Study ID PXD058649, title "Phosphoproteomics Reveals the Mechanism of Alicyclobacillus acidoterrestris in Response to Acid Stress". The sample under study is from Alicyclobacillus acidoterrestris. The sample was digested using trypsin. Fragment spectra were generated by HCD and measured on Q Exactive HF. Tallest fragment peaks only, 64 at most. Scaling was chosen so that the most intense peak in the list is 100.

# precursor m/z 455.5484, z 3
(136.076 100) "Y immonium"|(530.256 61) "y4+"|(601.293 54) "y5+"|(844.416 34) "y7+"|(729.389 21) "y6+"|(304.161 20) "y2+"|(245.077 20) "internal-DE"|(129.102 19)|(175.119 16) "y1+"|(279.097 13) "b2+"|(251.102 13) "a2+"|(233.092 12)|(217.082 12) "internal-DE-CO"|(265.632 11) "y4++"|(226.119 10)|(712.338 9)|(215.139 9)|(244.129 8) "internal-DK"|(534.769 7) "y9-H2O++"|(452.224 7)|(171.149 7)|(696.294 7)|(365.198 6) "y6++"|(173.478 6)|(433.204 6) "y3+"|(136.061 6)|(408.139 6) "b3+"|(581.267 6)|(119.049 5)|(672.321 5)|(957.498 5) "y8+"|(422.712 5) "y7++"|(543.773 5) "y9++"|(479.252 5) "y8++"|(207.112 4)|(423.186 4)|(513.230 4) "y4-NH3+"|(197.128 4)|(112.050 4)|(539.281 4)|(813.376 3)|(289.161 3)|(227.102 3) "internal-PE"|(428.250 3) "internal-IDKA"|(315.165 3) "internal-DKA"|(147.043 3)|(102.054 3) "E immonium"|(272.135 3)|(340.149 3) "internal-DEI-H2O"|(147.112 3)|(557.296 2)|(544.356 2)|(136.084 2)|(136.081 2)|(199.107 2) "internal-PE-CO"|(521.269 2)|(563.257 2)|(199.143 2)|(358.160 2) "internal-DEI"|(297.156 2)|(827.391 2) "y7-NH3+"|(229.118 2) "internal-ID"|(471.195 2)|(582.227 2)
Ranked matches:
1. YDEIDKAPEER | 0.99
PTMs: none; Precursor mass error: -1.6 ppm; Matched intensity: 74%; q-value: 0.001; Measured neutral mass: 1363.623 Da; Order taken from the database: Y1-D2